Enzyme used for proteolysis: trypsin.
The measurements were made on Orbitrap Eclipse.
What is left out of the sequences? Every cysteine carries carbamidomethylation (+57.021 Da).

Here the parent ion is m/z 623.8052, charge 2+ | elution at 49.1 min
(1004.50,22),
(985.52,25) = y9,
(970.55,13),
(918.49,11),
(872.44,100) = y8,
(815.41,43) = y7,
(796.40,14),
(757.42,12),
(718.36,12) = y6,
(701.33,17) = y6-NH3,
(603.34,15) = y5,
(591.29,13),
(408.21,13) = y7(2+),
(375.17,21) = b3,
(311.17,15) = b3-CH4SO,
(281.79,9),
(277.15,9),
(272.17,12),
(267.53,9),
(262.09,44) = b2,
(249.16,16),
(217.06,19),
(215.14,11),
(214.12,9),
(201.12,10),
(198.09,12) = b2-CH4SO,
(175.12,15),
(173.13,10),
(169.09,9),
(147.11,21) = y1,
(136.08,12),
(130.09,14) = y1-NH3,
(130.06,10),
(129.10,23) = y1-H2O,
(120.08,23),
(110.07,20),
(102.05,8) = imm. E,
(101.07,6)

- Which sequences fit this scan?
    M[+15.9949]NLGPDVDLEK (very strong)

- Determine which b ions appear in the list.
  b2 and b3.

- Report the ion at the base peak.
  The signal at m/z 872.44 corresponds to y8, namely the last 8 residues (GPDVDLEK), charge 1+.

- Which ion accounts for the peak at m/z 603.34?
  At m/z 603.34: y5, corresponding to the last 5 residues (VDLEK), charge 1+.

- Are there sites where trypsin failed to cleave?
  No missed sites.